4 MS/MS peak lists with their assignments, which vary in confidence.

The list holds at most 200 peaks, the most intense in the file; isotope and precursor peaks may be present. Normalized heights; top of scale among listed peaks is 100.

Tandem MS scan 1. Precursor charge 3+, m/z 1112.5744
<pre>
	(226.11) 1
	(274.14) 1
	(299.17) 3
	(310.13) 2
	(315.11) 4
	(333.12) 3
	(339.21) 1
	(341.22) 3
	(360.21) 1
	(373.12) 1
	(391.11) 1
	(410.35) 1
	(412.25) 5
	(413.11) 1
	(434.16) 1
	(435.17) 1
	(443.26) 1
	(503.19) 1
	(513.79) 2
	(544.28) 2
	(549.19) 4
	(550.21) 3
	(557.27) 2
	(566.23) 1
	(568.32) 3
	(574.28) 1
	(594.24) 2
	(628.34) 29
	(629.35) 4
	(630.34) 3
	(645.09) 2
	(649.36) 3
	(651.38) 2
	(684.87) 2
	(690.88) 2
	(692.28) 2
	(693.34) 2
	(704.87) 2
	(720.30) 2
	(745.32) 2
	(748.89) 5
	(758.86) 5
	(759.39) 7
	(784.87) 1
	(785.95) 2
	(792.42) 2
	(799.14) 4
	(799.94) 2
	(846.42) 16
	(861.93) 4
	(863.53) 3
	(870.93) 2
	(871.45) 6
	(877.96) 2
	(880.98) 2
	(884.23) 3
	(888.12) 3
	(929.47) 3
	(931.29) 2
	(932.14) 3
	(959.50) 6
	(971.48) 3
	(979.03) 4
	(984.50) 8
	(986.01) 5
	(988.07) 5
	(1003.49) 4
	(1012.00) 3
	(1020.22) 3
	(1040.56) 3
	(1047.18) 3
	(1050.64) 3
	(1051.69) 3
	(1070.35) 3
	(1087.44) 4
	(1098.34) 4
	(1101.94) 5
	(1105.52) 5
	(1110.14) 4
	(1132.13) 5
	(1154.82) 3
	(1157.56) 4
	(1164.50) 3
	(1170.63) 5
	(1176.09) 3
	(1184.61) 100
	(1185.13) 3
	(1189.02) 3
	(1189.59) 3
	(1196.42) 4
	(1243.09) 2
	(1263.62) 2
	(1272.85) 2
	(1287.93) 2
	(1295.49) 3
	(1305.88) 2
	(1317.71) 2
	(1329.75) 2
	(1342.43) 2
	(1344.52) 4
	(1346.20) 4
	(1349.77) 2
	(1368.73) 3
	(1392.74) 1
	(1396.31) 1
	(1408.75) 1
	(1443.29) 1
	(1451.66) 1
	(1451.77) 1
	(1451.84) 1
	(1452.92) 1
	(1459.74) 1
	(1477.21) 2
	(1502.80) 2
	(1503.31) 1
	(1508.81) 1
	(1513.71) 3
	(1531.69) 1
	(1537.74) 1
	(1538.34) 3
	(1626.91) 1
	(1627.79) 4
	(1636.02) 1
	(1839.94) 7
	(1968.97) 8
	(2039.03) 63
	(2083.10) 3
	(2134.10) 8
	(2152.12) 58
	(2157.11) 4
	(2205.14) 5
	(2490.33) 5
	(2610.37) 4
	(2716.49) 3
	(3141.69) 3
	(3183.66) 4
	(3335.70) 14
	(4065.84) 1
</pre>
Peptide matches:
1. C[Carbamidomethyl]TATN[Deamidated]AAGTTQSHVLLLVQALPQISMPQEVR (likely)
Fragment assignments: 274.14 -> int. TAT, 315.11 -> b3-H2O, 333.12 -> b3, 339.21 -> int. LPQ, 544.28 -> y9^2, 549.19 -> b5, 628.34 -> y5, 649.36 -> y11^2, 684.87 -> y12^2, 748.89 -> y13^2, 759.39 -> y6, 846.42 -> y7, 861.93 -> b17-H2O^2, 870.93 -> b17^2, 959.50 -> y8, 984.50 -> b19^2, 1184.61 -> y10, 1185.13 -> y21-NH3^2, 1346.20 -> b26-NH3^2, 1349.77 -> y25-H2O^2, 1368.73 -> y12, 1443.29 -> y27-NH3^2, 1451.77 -> y27^2, 1627.79 -> b16, 1839.94 -> b18, 2039.03 -> b20, 2134.10 -> b21-H2O, 2152.12 -> b21, 2490.33 -> b24, 2716.49 -> y25, 3335.70 -> prec

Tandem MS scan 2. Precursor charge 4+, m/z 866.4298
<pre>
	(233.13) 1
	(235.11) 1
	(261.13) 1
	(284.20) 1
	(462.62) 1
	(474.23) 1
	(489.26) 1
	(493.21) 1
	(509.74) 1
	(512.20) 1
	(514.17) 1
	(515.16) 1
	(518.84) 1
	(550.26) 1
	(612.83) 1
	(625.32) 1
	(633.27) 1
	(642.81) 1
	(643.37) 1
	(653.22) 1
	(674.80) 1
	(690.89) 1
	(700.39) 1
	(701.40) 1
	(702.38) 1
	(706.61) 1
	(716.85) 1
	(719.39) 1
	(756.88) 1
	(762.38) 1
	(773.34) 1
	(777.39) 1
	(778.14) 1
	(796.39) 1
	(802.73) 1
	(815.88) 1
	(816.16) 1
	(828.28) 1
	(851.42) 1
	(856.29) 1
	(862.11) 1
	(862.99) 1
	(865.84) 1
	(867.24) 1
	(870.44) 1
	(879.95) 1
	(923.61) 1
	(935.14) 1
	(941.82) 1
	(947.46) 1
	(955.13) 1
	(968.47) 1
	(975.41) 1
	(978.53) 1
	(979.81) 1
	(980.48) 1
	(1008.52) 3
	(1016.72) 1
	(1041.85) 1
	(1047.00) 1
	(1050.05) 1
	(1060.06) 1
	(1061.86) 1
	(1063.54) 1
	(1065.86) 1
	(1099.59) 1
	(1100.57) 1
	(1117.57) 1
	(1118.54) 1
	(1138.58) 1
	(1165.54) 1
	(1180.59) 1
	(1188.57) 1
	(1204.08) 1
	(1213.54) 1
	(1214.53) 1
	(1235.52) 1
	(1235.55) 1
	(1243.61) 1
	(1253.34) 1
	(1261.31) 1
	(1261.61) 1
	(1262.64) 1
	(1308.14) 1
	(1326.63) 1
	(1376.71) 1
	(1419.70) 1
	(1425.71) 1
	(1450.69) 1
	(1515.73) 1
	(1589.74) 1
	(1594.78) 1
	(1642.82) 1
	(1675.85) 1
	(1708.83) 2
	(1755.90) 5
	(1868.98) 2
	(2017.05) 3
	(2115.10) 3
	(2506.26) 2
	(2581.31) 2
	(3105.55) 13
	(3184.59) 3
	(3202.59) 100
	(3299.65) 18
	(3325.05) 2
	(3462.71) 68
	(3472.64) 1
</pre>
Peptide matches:
1. YPPPAVESDAADIVFLIDSSEGVRPDGFAHIR + a sodium ion in place of a proton (+21.982 Da) (site open) (toss-up)
Fragment assignments: 261.13 -> b2, 612.83 -> y11^2, 643.37 -> y5, 700.39 -> y6, 1008.52 -> y18^2, 1235.52 -> b12, 1419.70 -> y26^2, 1755.90 -> y16, 1868.98 -> y17, 2115.10 -> y19, 3105.55 -> y29, 3184.59 -> y30-H2O, 3202.59 -> y30, 3299.65 -> y31, 3462.71 -> prec

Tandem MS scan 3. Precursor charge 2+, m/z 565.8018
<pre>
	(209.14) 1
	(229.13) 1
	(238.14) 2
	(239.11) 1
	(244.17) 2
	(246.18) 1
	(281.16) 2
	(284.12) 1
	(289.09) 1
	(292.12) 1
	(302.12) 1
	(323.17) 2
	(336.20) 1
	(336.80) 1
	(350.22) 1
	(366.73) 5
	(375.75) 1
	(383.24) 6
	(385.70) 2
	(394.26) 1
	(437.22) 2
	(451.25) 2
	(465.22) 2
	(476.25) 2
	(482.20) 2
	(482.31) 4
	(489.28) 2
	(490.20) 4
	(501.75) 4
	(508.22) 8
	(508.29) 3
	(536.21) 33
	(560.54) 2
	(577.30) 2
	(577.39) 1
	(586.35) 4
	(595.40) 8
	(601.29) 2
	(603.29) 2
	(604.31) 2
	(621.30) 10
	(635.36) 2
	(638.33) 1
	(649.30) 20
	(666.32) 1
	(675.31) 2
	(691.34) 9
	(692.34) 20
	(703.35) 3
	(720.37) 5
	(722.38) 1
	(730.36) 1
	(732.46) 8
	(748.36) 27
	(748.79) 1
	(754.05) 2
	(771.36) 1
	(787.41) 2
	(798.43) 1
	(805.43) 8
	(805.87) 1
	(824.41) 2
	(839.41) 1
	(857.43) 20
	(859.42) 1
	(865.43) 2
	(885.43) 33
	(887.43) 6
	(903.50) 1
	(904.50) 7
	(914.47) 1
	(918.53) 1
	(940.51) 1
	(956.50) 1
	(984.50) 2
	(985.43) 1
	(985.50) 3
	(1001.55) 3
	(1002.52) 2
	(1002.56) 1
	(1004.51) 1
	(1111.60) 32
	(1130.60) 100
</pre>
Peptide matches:
1. ET[Dehydrated]GEHLVHVK (toss-up)
2. ETGE[Dehydrated]HLVHVK (long shot)
3. E[Dehydrated]TGEHLVHVK (long shot)
Too few site-determining ions to place the modification firmly.
Fragment assignments, taking the likeliest candidate: 350.22 -> int. HLV, 366.73 -> y6^2, 383.24 -> y3, 451.25 -> y8-NH3^2, 482.31 -> y4, 508.22 -> a5, 536.21 -> b5, 595.40 -> y5, 621.30 -> a6, 649.30 -> b6, 720.37 -> a7, 730.36 -> b7-H2O, 732.46 -> y6, 748.36 -> b7, 857.43 -> a8, 885.43 -> b8, 956.50 -> a9, 984.50 -> b9, 1001.55 -> y9, 1002.56 -> y9 13C, 1130.60 -> prec

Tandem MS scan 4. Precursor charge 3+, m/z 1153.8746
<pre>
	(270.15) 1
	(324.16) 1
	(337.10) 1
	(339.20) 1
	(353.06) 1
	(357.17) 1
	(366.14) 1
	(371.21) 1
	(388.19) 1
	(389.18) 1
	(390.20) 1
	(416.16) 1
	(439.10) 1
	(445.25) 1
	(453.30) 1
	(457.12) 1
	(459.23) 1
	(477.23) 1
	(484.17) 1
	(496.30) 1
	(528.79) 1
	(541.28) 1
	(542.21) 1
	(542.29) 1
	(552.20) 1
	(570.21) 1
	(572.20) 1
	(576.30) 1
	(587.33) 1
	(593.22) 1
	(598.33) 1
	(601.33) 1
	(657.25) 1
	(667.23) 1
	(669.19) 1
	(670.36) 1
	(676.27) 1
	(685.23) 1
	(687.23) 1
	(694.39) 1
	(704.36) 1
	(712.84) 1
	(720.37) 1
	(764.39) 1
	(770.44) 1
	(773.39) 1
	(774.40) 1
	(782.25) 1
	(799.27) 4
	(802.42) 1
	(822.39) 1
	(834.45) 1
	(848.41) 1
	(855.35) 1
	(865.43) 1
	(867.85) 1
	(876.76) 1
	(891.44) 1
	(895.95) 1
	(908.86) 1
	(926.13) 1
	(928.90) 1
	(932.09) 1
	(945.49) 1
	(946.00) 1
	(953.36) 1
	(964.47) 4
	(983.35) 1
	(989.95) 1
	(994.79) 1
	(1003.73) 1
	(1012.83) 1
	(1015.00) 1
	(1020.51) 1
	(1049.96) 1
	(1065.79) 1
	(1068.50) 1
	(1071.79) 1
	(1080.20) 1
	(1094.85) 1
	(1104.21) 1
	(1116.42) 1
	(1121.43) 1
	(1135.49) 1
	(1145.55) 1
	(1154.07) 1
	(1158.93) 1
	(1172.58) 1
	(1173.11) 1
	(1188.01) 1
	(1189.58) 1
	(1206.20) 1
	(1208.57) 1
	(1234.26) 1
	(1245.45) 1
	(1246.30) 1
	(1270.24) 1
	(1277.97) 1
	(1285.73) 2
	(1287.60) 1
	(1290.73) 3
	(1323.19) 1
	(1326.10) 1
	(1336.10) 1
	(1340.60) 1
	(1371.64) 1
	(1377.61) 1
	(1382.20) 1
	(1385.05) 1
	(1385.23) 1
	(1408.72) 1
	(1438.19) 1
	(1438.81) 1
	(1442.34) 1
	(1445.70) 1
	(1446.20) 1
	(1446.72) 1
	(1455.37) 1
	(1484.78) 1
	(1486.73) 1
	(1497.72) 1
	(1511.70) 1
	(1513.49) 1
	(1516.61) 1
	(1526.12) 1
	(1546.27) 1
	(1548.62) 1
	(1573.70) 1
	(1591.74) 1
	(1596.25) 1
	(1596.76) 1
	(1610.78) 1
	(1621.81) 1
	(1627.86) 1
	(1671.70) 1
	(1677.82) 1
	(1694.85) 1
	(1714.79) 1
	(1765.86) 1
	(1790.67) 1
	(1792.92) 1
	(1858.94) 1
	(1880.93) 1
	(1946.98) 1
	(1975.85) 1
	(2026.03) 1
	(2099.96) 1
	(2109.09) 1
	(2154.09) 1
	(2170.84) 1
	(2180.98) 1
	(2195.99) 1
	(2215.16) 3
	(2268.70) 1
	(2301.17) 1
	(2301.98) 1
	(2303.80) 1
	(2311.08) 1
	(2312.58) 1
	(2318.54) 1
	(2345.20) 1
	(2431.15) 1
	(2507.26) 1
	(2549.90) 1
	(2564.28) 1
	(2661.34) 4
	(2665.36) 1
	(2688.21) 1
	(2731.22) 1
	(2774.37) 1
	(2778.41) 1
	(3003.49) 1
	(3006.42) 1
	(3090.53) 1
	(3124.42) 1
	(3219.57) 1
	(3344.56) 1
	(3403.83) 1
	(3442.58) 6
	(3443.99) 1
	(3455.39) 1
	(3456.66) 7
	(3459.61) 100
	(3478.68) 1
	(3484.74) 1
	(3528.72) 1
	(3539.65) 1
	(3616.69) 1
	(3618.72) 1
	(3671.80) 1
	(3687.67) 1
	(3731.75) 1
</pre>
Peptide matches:
1. C[Cysteinyl]FSIDNPGYEPEVVAVHPGGDTVAIGGVDGNVR (toss-up)
Fragment assignments: 445.25 -> y4, 528.79 -> y11^2, 542.21 -> a4, 552.20 -> b4-H2O, 570.21 -> b4, 667.23 -> b5-H2O, 685.23 -> b5, 773.39 -> y8, 782.25 -> b6-NH3, 799.27 -> b6, 945.49 -> y20^2, 953.36 -> b8, 1116.42 -> b9, 1245.45 -> b10, 1445.70 -> y29^2, 1446.20 -> y29^2 13C, 1610.78 -> y32-NH3^2, 2215.16 -> y23, 2507.26 -> y25, 2564.28 -> y26, 2661.34 -> y27, 3003.49 -> y30, 3090.53 -> y31, 3219.57 -> y32-H2O, 3459.61 -> prec

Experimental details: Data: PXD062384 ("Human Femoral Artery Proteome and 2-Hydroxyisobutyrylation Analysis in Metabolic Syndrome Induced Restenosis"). The sample was prepared from Homo sapiens. Proteolysis: trypsin. MS/MS acquired on timsTOF Pro. Peaks come from MaxQuant's processed lists, in which most multiply charged fragments are given as 1+.